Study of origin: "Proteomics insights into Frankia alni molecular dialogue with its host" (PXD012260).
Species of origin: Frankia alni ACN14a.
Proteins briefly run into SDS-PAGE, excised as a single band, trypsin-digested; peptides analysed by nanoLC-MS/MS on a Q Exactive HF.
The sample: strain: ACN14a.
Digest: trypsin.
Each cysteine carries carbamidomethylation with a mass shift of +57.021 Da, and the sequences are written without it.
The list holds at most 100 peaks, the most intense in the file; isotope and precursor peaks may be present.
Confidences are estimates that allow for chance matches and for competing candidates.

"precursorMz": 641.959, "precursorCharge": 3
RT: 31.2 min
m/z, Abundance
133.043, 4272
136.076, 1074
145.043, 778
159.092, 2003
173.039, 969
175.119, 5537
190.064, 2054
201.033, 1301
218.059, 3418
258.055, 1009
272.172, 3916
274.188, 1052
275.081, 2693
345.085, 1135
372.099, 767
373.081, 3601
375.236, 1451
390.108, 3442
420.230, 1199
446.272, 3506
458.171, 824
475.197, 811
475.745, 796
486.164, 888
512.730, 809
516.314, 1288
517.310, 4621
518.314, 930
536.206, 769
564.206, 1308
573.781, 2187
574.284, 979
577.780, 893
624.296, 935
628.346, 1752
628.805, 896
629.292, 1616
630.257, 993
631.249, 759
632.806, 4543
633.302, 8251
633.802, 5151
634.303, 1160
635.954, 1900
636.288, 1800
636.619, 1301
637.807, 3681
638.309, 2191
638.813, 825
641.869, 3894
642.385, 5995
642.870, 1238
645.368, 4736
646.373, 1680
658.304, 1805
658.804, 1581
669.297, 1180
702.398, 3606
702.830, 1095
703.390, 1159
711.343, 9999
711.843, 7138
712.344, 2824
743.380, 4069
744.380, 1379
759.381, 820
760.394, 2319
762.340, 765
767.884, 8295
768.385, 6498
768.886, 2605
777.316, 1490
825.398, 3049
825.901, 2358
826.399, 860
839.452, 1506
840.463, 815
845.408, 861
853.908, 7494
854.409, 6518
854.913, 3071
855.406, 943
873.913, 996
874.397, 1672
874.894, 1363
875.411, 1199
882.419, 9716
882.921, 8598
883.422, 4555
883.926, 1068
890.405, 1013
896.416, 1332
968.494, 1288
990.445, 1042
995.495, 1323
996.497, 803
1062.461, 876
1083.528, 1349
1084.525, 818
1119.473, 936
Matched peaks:
175.12 → y1
274.19 → y2
375.24 → y3
446.27 → y4
517.31 → y5
645.37 → y6
760.39 → y7
990.45 → y9
573.78 → y10(2+)
637.81 → y11(2+)
711.34 → y12(2+)
767.88 → y13(2+)
825.40 → y14(2+)
853.91 → y15(2+)
882.42 → y16(2+)
218.06 → b2
275.08 → b3
390.11 → b4
628.35 → y6-NH3
628.81 → y11-H2O(2+)
629.29 → y11-NH3(2+)
702.83 → y12-NH3(2+)
873.91 → y16-NH3(2+)
372.10 → b4-H2O
631.25 → b11-H2O(2+)
133.04 → a1
190.06 → a2
635.95 → precursor-H2O(3+)
518.31 → y5 iso1
574.28 → y10(2+) iso1
636.29 → precursor-H2O(3+) iso1
636.62 → precursor-H2O(3+) iso2
638.31 → y11(2+) iso1
638.81 → y11(2+) iso2
646.37 → y6 iso1
711.84 → y12(2+) iso1
712.34 → y12(2+) iso2
768.39 → y13(2+) iso1
768.89 → y13(2+) iso2
825.90 → y14(2+) iso1
826.40 → y14(2+) iso2
854.41 → y15(2+) iso1
854.91 → y15(2+) iso2
882.92 → y16(2+) iso1
883.42 → y16(2+) iso2
883.93 → y16(2+) iso3
Candidates:
1) CGGDLFQRDDDQAATVR [secure]
Modified residues: only the fixed ones | Molecular formula: C77H122N26O30S | Explained intensity: 62% | Bond coverage: 15 of 16 | Precursor neutral mass: 1922.855 Da